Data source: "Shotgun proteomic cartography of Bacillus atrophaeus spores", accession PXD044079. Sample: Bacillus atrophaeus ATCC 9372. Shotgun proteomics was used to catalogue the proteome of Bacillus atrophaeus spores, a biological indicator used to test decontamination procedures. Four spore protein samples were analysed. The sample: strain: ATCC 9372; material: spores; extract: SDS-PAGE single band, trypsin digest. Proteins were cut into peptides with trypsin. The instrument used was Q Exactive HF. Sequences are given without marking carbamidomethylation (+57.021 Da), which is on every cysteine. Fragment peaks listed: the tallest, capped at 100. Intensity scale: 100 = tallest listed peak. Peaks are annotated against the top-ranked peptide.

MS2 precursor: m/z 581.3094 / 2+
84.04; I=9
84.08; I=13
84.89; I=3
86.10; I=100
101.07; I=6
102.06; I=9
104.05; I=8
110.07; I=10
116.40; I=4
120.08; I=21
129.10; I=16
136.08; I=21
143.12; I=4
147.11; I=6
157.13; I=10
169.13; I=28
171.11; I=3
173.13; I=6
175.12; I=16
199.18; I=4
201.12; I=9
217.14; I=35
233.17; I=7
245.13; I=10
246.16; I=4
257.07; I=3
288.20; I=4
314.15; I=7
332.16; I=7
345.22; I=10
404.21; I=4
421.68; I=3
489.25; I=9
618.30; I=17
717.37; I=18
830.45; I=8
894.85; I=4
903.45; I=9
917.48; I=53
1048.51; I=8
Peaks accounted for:
84.04 immonium E-H2O
86.10 immonium L/I
101.07 immonium Q
102.06 immonium E
104.05 immonium M
173.13 int. SL-CO
175.12 y1
201.12 int. SL
217.14 a2
245.13 b2
314.15 b3-H2O
332.16 b3
489.25 y3
618.30 y4
717.37 y5
830.45 y6
917.48 y7
1048.51 y8
Assignment: IMSLVEQWR
How sure: 99%
Runners-up: nothing close
Chemical formula: C52H84N14O14S
Mass error: +2.6 ppm
Share of listed intensity explained: 63%
Protein: isochorismatase (BATR1942_13805, A0ABM5M0K0)
Protein positions: 265-273
Protein's organism: Bacillus atrophaeus
Neutral mass: 1160.604 Da